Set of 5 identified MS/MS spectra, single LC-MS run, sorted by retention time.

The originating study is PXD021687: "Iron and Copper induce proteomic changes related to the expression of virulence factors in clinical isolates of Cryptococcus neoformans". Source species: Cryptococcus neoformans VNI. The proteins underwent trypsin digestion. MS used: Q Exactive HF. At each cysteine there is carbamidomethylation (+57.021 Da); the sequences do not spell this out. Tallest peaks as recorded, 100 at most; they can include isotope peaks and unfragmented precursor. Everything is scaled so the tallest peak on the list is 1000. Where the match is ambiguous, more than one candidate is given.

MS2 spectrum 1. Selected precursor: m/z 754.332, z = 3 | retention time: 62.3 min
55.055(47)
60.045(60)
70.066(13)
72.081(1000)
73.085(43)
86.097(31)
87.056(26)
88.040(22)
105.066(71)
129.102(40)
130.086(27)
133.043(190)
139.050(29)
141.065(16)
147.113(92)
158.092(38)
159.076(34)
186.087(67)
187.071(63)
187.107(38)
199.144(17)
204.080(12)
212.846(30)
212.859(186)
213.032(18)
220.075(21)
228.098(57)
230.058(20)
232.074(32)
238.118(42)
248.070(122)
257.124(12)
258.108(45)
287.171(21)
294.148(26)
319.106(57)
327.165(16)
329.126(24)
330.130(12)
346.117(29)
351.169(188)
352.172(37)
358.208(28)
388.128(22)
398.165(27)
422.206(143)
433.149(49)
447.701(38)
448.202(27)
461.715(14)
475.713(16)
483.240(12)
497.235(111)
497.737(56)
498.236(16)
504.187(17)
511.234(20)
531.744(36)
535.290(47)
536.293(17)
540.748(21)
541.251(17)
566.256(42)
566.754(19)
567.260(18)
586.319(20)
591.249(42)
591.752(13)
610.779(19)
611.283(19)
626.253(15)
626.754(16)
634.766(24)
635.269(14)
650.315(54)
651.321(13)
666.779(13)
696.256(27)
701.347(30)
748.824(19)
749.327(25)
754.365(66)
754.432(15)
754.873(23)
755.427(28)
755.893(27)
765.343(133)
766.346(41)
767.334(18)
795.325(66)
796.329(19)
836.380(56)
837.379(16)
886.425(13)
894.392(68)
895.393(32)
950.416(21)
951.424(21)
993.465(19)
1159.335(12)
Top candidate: DAAADHDVVVSCANADDLAGM[Oxidation]K [99%]
Theoretical neutral mass: 2259.9736 Da
Share of listed intensity explained: 81%
Observed mass: 2259.974 Da
Residues the ladder does not order: D1-A2, A4-D7
Identified fragments: 72.081 immonium V, 133.043 immonium C(cam), 351.169 y3, 422.206 y4, 765.343 y7, 248.070 internal-SC, 497.235 b10^2, 147.113 y1, 894.392 b9, 186.087 internal-AN, 795.325 b8, 187.071 b2, 60.045 immonium S, 319.106 internal-SCA, 836.380 y8, 497.737 b10^2+i, 650.315 y6, 433.149 internal-SCAN, 535.290 y5, 258.108 b3, 73.085 immonium V+i, 591.249 y11^2, 766.346 y7+i, 129.102 y1-H2O, 158.092 internal-AN-CO, 187.107 internal-VS, 447.701 b9^2, 352.172 y3+i, 531.744 b11-H2O^2, 159.076 a2, 232.074 internal-CA, 895.393 b9+i, 86.097 immonium L/I, 701.347 y7-CH4SO, 346.117 internal-CAN, 358.208 y4-CH4SO, 130.086 y1-NH3, 696.256 b7, 398.165 b8^2, 448.202 b9^2+i, 294.148 y2, 87.056 immonium N, 749.327 b15^2+i, 634.766 y12^2, 88.040 a1, 220.075 internal-SC-CO, 951.424 y9+i, 540.748 b11^2, 287.171 y3-CH4SO, 950.416 y9, 586.319 y6-CH4SO, 511.234 y10^2, 230.058 internal-SC-H2O, 993.465 b10, 796.329 b8+i, 748.824 b15^2, 767.334 a8, 541.251 b11^2+i, 199.144 internal-VV, 536.293 y5+i, 837.379 y8+i, 475.713 y9^2, 498.236 b10^2+2i, 626.754 y12-NH3^2+i, 626.253 y12-NH3^2, 635.269 y12^2+i, 591.752 y11^2+i, 886.425 y9-CH4SO, 651.321 y6+i, 257.124 internal-ANA, 204.080 internal-CA-CO

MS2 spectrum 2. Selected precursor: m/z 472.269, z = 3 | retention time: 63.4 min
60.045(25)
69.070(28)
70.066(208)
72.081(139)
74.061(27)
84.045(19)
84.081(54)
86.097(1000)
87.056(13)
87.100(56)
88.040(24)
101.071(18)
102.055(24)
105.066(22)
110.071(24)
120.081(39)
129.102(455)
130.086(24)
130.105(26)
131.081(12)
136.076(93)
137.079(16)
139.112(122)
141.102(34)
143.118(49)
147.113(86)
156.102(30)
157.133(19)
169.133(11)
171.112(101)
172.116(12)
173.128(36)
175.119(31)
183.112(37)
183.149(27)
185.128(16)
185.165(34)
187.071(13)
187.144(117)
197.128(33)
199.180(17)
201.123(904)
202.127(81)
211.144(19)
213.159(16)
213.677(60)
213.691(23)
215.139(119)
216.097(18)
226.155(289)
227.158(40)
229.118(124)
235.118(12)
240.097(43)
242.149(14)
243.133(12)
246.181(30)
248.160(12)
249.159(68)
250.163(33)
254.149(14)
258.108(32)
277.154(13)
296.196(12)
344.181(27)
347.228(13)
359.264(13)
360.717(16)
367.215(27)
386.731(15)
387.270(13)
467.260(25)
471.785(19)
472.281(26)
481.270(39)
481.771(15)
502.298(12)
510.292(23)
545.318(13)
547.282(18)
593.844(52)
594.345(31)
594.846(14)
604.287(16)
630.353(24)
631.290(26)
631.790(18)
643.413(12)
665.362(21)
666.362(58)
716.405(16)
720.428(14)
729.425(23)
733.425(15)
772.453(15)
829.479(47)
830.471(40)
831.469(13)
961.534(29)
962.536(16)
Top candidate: DIPKPGSPLYTVK [99%]
Theoretical neutral mass: 1413.7868 Da
Share of listed intensity explained: 69%
Observed mass: 1413.785 Da
Residues the ladder does not order: D1-I2, P5-S7, P8-L9
Identified fragments: 86.097 immonium L/I, 201.123 a2, 129.102 y1-H2O, 226.155 internal-PK, 70.066 immonium P, 72.081 immonium V, 229.118 b2, 136.076 immonium Y, 147.113 y1, 202.127 a2+i, 249.159 internal-LY-CO, 87.100 immonium L/I+i, 84.081 immonium K-NH3, 593.844 y11^2, 227.158 internal-PK+i, 481.270 y9^2, 594.345 y11^2+i, 246.181 y2, 961.534 y9, 74.061 y1^2, 183.149 internal-IP-CO, 130.105 y1-H2O+i, 60.045 immonium S, 467.260 internal-PKPGS, 88.040 a1, 130.086 y1-NH3, 510.292 y4, 211.144 internal-IP, 360.717 y6^2, 962.536 y9+i, 137.079 immonium Y+i, 481.771 y9^2+i, 720.428 y6, 594.846 y11^2+2i, 545.318 y10^2, 277.154 internal-LY, 347.228 y3
Likely co-fragmented peptide: IGEGINLVK/2 at m/z 471.78, with 171.112 b2, 359.264 y3, 643.413 y6, 772.453 y7, 829.479 y8

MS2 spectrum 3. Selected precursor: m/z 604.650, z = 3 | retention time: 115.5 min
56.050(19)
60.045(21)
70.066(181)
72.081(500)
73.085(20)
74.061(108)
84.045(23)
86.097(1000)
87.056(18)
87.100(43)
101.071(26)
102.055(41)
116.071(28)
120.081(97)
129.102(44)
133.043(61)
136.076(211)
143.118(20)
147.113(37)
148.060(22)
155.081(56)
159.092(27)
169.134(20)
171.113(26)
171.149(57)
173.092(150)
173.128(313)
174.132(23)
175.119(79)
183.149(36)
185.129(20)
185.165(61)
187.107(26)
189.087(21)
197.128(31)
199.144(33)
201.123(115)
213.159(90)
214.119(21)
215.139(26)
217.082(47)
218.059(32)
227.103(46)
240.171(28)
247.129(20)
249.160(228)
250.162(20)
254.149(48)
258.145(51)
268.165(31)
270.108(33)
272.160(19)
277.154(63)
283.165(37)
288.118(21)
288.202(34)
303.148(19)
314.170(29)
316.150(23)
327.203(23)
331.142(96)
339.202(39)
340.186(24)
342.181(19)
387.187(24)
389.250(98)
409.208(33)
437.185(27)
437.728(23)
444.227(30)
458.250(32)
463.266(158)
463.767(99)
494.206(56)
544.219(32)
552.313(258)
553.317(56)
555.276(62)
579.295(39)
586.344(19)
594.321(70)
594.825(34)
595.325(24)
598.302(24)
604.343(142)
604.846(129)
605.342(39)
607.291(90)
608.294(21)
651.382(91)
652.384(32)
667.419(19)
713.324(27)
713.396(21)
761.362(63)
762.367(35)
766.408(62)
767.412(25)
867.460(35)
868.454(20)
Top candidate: LYCGLPGLATDVYTLR [99%]
Theoretical neutral mass: 1810.9288 Da
Share of listed intensity explained: 65%
Observed mass: 1810.928 Da
Residues the ladder does not order: L1-Y2, P6-G7, L8-A9
Identified fragments: 86.097 immonium L/I, 72.081 immonium V, 552.313 y4, 249.160 a2, 136.076 immonium Y, 70.066 immonium P, 173.092 internal-AT, 74.061 immonium T, 389.250 y3, 331.142 internal-CGL, 651.382 y5, 607.291 b5, 175.119 y1, 594.321 y11-H2O^2, 761.362 b7, 277.154 b2, 766.408 y6, 555.276 internal-PGLATD, 133.043 immonium C(cam), 494.206 b4, 553.317 y4+i, 155.081 internal-PG, 217.082 internal-TD, 87.100 immonium L/I+i, 339.202 internal-PGLA, 579.295 a5, 762.367 b7+i, 867.460 y7, 594.825 y11-H2O^2+i, 288.202 y2, 270.108 internal-ATD-H2O, 652.384 y5+i, 218.059 internal-CG, 197.128 internal-TL-H2O, 268.165 internal-GLP, 437.185 b3, 171.113 internal-GL, 215.139 internal-TL, 767.412 y6+i, 595.325 y11-H2O^2+2i, 387.187 internal-ATDV, 316.150 internal-TDV, 288.118 internal-ATD, 608.294 b5+i, 189.087 internal-TD-CO, 185.129 internal-LA, 73.085 immonium V+i, 250.162 a2+i, 143.118 internal-GL-CO

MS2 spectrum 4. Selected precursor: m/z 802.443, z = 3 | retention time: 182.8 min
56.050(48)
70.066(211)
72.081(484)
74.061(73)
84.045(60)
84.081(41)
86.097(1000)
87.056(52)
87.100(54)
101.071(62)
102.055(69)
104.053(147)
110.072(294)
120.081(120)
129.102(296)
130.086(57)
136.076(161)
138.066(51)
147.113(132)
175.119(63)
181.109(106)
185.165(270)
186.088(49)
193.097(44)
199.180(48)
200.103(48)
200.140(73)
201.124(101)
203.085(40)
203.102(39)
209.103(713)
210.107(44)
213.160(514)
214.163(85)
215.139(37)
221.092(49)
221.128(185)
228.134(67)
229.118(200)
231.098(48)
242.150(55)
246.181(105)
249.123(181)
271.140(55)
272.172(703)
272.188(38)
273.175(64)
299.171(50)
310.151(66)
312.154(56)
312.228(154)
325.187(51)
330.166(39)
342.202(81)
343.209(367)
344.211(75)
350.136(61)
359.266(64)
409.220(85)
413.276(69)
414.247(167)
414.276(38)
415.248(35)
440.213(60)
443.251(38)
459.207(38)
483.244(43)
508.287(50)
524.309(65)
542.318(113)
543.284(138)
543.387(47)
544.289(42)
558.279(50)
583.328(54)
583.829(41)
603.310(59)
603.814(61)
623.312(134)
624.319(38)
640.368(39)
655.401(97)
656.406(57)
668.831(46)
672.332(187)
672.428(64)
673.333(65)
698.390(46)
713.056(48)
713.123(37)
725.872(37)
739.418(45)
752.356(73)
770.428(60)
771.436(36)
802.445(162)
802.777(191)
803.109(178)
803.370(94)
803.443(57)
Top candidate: HATVVDEPIKDMLGNIEALLVK [99%]
Theoretical neutral mass: 2404.3036 Da
Share of listed intensity explained: 48%
Observed mass: 2404.307 Da
Residues the ladder does not order: H1-A2, P8-D11, L13-I16, A18-L19
Identified fragments: 86.097 immonium L/I, 209.103 b2, 72.081 immonium V, 129.102 y1-H2O, 110.072 immonium H, 70.066 immonium P, 802.777 precursor^3+i, 803.109 precursor^3+2i, 802.445 precursor^3, 104.053 immonium M, 623.312 b6, 147.113 y1, 181.109 a2, 246.181 y2, 655.401 y6-NH3, 409.220 b4, 752.356 b7, 74.061 y1^2, 102.055 immonium E, 310.151 b3, 359.266 y3, 672.428 y6, 603.814 b11^2+i, 84.045 immonium E-H2O, 603.310 b11^2, 130.086 y1-NH3, 803.443 precursor^3+3i, 656.406 y6-NH3+i, 87.100 immonium L/I+i, 87.056 immonium N, 508.287 b5, 543.387 y5, 698.390 internal-PIKDML, 668.831 b12^2, 210.107 b2+i, 84.081 immonium K-NH3, 624.319 b6+i
Likely co-fragmented peptide: VIVTEIDPINALQAAMAGYEVTTMEEAAPR/4 at m/z 801.65, with 175.119 y1, 213.160 b2, 272.172 y2, 312.228 b3, 343.209 y3, 413.276 b4, 414.247 y4, 542.318 b5, 543.284 y5, 672.332 y6, 770.428 b7, 803.370 y7

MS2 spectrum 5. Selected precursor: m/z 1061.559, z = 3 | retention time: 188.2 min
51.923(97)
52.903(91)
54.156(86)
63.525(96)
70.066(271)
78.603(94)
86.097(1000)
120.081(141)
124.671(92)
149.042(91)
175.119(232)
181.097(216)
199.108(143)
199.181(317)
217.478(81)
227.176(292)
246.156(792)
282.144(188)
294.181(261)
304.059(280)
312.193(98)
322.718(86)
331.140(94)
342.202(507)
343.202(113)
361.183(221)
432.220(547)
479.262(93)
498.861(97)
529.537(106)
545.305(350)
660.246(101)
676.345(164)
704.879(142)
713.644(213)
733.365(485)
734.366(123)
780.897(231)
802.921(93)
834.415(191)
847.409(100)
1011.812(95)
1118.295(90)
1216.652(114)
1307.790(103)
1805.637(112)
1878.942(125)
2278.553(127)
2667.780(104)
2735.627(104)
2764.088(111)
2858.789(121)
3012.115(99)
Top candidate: LLDPETITHLFQITPTIGCVVTGMIADAR [90%]
Theoretical neutral mass: 3181.6515 Da
Share of listed intensity explained: 67%
Observed mass: 3181.655 Da
Residues the ladder does not order: P4-Q12, I13-T14, P15-V21
Identified fragments: 86.097 immonium L/I, 246.156 y2, 432.220 y4, 342.202 b3, 733.365 y7, 545.305 y5, 199.181 a2, 227.176 b2, 70.066 immonium P, 294.181 internal-ITP-H2O, 175.119 y1, 780.897 y15^2, 361.183 y3, 181.097 y3^2, 834.415 y8, 676.345 y6, 199.108 internal-TP, 704.879 b12^2, 120.081 immonium F, 734.366 y7+i, 1216.652 b22-H2O^2, 343.202 b3+i, 312.193 internal-ITP